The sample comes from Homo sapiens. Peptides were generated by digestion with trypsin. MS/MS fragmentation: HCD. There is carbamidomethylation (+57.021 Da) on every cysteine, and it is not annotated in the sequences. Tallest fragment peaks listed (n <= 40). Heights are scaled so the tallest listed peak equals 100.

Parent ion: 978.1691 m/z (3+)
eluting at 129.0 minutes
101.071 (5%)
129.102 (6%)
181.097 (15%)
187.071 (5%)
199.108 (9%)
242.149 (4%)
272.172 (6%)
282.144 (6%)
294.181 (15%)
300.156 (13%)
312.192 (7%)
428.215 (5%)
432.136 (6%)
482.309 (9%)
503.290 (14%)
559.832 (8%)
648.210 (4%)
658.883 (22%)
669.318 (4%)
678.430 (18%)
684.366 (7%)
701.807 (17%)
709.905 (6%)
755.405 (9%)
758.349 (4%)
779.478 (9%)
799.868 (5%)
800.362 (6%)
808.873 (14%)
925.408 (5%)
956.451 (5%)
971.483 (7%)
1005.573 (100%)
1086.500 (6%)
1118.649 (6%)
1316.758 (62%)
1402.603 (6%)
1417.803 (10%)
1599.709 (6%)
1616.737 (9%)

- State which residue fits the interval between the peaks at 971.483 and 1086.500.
  The spacing of 115.017 matches aspartate (D), whose residue mass is 115.027.

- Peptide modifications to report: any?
  Modifications to report: none.

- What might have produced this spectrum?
    DAIQKQASEDSNDLTPTLPETPVPLPR 99%

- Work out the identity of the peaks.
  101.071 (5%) imm. Q
129.102 (6%) none
181.097 (15%) internal-TP-H2O
187.071 (5%) b2
199.108 (9%) internal-TP
242.149 (4%) internal-IQ
272.172 (6%) y2
282.144 (6%) b3-H2O
294.181 (15%) internal-PVP
300.156 (13%) b3
312.192 (7%) internal-LTP
428.215 (5%) b4
432.136 (6%) internal-DSND
482.309 (9%) y4
503.290 (14%) y9^2
559.832 (8%) y10^2
648.210 (4%) none
658.883 (22%) y12^2
669.318 (4%) none
678.430 (18%) y6
684.366 (7%) b6
701.807 (17%) b13^2
709.905 (6%) none
755.405 (9%) b7
758.349 (4%) b14^2
779.478 (9%) y7
799.868 (5%) b15-H2O^2
800.362 (6%) b15-NH3^2
808.873 (14%) b15^2
925.408 (5%) none
956.451 (5%) none
971.483 (7%) b9
1005.573 (100%) y9
1086.500 (6%) b10
1118.649 (6%) y10
1316.758 (62%) y12
1402.603 (6%) b13
1417.803 (10%) y13
1599.709 (6%) b15-NH3
1616.737 (9%) b15

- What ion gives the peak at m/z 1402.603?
  The ion b13 gives the peak at m/z 1402.603; it corresponds to the first 13 residues (DAIQKQASEDSND), charge 1+.

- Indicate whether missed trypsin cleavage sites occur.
  Yes; the enzyme missed 1, after K5.

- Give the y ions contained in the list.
  y2, y4, y6, y7, y9, y10, y12 and y13.

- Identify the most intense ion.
  At m/z 1005.573: y9, corresponding to the last 9 residues (PETPVPLPR), charge 1+.